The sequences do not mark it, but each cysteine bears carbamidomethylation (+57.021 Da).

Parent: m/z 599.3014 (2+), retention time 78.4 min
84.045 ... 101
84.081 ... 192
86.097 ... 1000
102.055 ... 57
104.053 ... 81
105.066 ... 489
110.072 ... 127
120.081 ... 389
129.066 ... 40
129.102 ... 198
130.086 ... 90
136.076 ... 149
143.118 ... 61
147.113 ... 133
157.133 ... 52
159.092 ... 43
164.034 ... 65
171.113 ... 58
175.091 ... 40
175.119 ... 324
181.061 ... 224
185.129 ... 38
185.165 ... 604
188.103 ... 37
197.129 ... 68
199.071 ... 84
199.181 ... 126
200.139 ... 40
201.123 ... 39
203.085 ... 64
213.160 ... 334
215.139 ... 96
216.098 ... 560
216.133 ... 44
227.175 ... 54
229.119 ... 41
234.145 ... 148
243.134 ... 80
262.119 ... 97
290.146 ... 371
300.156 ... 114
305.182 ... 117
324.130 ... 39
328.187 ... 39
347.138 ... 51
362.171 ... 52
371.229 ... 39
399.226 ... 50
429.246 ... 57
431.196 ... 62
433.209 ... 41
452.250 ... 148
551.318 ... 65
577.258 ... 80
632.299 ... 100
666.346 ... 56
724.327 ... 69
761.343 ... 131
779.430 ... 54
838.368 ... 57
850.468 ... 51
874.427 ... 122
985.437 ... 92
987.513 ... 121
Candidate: SQMALDVFASK as its M+1 isotope
Assignment confidence: 0.90
Modified residues: none
Chemical formula: C52H85N13O17S
Backbone bonds with an ion: 9 of 10
Observed mass: 1196.588 Da (M+1 peak)
Ions assigned:
84.05	Imm-Q-NH3
84.08	Imm-K-NH3
86.10	Imm-L/I
104.05	Imm-M
120.08	Imm-F
129.10	y(1)-H2O
130.09	y(1)-NH3
147.11	y(1)
188.10	a(2)
199.07	b(2)-NH3
216.10	b(2)
216.13	y(2)-H2O
234.15	y(2)
300.16	internal ALD
305.18	y(3)
328.19	internal LDV
347.14	b(3)
362.17	internal DVF
399.23	internal ALDV
431.20	internal MALD
433.21	internal DVFA
452.25	y(4)
551.32	y(5)
666.35	y(6)
779.43	y(7)
850.47	y(8)
Further peaks fit a co-eluting peptide: VIFNFTADDR, charge 2, m/z 599.30; its peaks: y(1) 175.12, b(2) 213.16, y(2) 290.15, y(5) 577.26, y(6) 724.33, y(7) 838.37, y(8) 985.44

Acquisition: Sample organism: Staphylococcus aureus. Protease: trypsin. Measured on Q Exactive HF.